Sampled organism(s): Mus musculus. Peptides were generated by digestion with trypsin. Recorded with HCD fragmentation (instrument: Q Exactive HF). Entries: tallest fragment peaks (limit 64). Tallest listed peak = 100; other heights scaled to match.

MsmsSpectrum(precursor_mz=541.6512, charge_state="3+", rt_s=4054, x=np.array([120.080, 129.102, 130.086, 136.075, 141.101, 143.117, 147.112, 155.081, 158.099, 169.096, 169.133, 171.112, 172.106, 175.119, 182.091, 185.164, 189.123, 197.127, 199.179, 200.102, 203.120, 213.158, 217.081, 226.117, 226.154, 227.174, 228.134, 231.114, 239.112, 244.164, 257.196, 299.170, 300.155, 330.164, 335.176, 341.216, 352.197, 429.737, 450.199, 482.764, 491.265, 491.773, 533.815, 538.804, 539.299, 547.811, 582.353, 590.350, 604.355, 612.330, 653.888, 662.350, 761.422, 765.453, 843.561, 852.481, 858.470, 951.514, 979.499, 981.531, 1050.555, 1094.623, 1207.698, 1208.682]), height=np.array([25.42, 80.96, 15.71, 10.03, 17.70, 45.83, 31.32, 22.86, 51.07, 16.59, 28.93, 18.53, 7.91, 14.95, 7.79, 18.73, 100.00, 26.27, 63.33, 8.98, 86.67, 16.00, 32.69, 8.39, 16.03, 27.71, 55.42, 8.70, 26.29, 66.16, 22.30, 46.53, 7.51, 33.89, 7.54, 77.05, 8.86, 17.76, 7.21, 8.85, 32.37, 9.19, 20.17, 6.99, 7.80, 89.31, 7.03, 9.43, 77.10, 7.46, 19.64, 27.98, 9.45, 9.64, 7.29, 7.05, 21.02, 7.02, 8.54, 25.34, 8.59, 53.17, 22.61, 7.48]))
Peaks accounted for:
129.10,b2^2
171.11,y2-H2O
189.12,y2
226.12,internal-PAG
257.20,b2
299.17,y3-H2O
300.16,y3-NH3
330.16,internal-SEL
341.22,internal-IVQ
482.76,b10-NH3^2
491.27,b10^2
538.80,b11-H2O^2
539.30,b11-NH3^2
547.81,b11^2
604.36,b12^2
653.89,b13^2
765.45,b8
852.48,b9
981.53,b10
1094.62,b11
1207.70,b12
Rank 1: KKPAGPSVSELIVQAV
Estimated probability: 99%
Calculated mass: 1621.9403 Da; Source protein: Histone H1.1 (H1-1, P43275); Location: 35-50; Cleavage: one end was not made by the enzyme